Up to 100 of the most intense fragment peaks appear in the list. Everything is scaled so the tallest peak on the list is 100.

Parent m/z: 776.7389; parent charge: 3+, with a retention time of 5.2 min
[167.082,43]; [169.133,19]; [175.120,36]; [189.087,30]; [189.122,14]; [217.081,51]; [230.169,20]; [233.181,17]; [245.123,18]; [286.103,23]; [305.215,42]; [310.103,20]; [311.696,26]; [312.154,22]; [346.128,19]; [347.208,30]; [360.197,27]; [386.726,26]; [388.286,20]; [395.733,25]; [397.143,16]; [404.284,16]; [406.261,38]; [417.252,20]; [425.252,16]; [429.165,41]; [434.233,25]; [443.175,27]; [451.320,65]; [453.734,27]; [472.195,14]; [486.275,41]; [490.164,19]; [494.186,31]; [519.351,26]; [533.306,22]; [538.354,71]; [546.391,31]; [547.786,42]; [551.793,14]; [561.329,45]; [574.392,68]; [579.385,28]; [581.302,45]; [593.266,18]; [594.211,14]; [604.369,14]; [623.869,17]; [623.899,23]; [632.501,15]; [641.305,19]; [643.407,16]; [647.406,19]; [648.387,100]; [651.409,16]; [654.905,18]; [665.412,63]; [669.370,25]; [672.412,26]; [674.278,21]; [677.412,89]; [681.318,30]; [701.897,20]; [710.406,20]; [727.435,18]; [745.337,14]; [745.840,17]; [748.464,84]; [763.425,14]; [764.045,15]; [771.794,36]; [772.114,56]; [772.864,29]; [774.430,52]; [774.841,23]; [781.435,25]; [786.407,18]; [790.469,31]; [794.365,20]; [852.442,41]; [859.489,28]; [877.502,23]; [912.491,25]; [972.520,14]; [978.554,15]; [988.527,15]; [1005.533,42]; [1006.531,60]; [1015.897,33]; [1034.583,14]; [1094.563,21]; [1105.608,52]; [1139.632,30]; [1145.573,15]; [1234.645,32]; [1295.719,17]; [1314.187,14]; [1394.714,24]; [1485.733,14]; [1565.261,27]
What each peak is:
- 451.32: y1
- 538.35: y2
- 781.44: y4
- 1094.56: y7
- 547.79: y7^2
- 404.28: b1
- 574.39: b3
- 790.47: b5
- 877.50: b6
- 1006.53: b7
- 1105.61: b8
- 1234.65: b9
- 763.43: y4-18
- 643.41: b4-18
- 859.49: b6-18
- 988.53: b7-18
- 546.39: a3
- 346.13: internal ESE
- 443.18: internal EPSE
- 305.22: tag ion
Candidates:
* (tmtpro)-VGLSESEVEPSEENSK(tmtpro)	secure
Modifications: a TMTpro tag on the N-terminus and a TMTpro tag on K16
Elemental formula: C86[13C]14H164N20[15N]4O38
Calculated monoisotopic mass: 2327.1989 Da
Precursor mass error: -1.7 ppm
Backbone bonds with an ion: 10 of 15
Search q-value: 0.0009
Protein match: Cell growth regulator with RING finger domain protein 1 (CGRRF1, Q99675)
Location: 257-272
Species: Homo sapiens

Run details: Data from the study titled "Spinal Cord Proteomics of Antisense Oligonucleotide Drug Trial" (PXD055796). The sample is from Homo sapiens. Conditions of this sample: run type: fraction series; material: spinal cord tissue; extract: high-pH reversed-phase peptide fraction; fraction: 43. Proteolysis was carried out with trypsin. These are HCD spectra acquired on Orbitrap Astral.